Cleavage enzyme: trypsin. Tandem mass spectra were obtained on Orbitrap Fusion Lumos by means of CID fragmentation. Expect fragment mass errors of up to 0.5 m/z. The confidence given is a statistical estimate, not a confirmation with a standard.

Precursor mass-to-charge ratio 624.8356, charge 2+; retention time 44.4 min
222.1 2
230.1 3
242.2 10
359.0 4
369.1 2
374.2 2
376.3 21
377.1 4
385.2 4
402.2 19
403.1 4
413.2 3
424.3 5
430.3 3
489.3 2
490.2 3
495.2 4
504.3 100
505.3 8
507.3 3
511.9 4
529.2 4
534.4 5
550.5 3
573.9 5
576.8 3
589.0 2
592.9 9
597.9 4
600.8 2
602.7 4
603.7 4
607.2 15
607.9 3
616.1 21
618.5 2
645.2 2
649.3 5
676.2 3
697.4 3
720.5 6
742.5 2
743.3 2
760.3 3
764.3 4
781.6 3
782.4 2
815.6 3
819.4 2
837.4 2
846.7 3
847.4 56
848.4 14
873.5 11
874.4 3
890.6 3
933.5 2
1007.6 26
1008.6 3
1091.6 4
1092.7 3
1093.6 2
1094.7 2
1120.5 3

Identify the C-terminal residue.
Lysine (K).

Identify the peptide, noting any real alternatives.
LQC[+57.0215]PTC[+57.0215]IK[+229.1629]
Assignment confidence: confident, 98%
Other possibilities: none

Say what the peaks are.
b2 = 242.2, a3 = 374.2, y1 = 376.3, y1 iso1 = 377.1, b3-NH3 = 385.2, b3 = 402.2, b3 iso1 = 403.1, y5++ = 424.3, y2 = 489.3, y6++ = 504.3, precursor-H2O++ = 616.1, y3 = 649.3, b6 = 760.3, y5 = 847.4, y5 iso1 = 848.4, b7 = 873.5, b7 iso1 = 874.4, y6 = 1007.6, y6 iso1 = 1008.6

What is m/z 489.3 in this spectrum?
The ion at m/z 489.3 is y2, corresponding to the last 2 residues (IK), charge 1+.

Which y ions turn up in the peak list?
y1, y2, y3, y5 and y6.

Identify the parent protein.
Methionine aminopeptidase 1 (METAP1, P53582), residues 20 to 27.